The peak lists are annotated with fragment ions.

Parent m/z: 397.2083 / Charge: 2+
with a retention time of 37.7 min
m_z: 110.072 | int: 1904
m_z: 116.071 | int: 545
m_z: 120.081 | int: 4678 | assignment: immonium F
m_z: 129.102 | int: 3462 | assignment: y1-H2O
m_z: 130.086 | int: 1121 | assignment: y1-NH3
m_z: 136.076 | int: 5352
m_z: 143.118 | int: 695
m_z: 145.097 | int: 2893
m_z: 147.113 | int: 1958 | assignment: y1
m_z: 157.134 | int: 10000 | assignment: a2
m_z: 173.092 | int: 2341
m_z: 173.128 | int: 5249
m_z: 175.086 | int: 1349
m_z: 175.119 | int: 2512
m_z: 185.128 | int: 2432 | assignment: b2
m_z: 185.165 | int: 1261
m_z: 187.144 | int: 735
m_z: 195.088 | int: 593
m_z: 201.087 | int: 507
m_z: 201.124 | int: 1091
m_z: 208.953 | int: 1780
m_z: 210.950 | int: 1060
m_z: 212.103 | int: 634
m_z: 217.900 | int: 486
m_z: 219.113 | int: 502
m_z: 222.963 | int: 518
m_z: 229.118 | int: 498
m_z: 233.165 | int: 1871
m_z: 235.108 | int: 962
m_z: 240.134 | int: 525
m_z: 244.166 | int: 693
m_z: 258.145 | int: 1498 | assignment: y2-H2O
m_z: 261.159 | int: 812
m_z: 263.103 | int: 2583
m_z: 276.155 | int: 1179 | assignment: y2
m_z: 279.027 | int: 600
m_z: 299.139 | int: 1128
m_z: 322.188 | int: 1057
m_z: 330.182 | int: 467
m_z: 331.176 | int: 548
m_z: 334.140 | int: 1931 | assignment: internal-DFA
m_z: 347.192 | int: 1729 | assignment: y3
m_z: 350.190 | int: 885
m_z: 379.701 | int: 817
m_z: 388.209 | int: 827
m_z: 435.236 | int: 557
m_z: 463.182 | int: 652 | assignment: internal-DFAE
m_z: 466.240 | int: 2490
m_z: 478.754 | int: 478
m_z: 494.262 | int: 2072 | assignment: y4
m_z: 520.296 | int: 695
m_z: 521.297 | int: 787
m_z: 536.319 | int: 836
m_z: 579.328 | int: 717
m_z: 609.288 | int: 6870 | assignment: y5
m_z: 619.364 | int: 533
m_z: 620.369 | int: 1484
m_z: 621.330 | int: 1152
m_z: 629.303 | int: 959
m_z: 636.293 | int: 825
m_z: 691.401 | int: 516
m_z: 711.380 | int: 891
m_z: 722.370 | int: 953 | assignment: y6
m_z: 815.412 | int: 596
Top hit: ALDFAEK
Reliability: 0.99
PTMs: none | Chemical formula: C36H56N8O12 | Monoisotopic mass: 792.4018 Da | Backbone bonds with an ion: 6 of 6 | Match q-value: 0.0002 | Measured neutral mass: 792.402 Da

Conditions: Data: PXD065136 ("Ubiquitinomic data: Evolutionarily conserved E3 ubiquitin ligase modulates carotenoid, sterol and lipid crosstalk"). The sample derives from Phaffia rhodozyma. Conditions of this sample: strain: CBS 6938; genotype: wild type; material: cells; time: 12 h culture; extract: K-ε-GG ubiquitin remnant peptide enrichment. Proteins were digested with trypsin. The fragmentation method was HCD, and the measurements were made on Q Exactive HF-X.